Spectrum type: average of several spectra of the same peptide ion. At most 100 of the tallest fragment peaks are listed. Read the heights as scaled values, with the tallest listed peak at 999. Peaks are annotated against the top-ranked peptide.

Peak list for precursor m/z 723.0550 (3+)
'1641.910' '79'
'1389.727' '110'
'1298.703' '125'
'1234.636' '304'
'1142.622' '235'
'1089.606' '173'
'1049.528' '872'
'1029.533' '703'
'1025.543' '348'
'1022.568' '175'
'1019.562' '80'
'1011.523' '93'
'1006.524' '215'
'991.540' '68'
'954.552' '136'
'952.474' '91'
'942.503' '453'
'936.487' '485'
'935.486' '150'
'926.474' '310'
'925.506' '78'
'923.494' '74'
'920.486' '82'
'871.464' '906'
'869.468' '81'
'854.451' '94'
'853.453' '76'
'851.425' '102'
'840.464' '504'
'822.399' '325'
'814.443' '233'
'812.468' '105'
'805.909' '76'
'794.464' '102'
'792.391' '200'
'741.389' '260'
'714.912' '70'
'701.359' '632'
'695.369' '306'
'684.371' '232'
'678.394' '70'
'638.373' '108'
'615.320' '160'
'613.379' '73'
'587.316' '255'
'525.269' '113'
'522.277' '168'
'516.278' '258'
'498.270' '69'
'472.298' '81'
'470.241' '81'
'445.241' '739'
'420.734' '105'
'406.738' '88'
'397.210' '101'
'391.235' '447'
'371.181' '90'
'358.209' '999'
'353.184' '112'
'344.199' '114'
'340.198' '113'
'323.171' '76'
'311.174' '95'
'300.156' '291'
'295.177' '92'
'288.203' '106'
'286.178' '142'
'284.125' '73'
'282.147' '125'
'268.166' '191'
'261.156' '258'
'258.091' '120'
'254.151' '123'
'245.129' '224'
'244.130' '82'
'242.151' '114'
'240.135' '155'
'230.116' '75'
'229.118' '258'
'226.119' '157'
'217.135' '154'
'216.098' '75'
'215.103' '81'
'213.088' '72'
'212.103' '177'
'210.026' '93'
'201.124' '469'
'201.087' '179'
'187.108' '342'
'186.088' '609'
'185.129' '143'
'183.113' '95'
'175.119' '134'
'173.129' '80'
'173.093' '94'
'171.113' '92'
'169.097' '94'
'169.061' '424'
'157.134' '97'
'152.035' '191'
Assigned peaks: [(169.061, "b2-NH3"), (171.113, "internal GI"), (173.129, "internal LS-CO"), (183.113, "internal LS-H2O"), (186.088, "b2"), (201.124, "internal LS"), (212.103, "internal PN"), (213.088, "internal PS[Formyl]"), (216.098, "internal SAG"), (217.135, "internal PF-CO"), (226.119, "internal QP"), (230.116, "internal AAS"), (242.151, "internal AGI"), (244.130, "y2-NH3"), (245.129, "internal PF"), (261.156, "y2"), (340.198, "y3-H2O"), (344.199, "internal PFV"), (358.209, "y3"), (445.241, "y4"), (472.298, "internal KPFV"), (498.270, "y5-H2O"), (516.278, "y5"), (587.316, "y6"), (613.379, "internal PFVGVL"), (684.371, "internal PS[Formyl]KPFV"), (701.359, "y7"), (814.443, "y8"), (853.453, "y9-H2O"), (871.464, "y9"), (926.474, "b9"), (942.503, "y10"), (991.540, "y20 2+"), (1011.523, "y11-H2O"), (1025.543, "b10"), (1029.533, "y11"), (1142.622, "y12"), (1298.703, "y14"), (1641.910, "y17")]
Suggested sequence: GQPS[Formyl]KPFVGVLSAGINAASPNK
Match probability: 60%
Runners-up: GQPSK[Formyl]PFVGVLSAGINAASPNK 40%
Localization is not certain.

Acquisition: Sample origin: Escherichia coli. Fragmentation was done with HCD.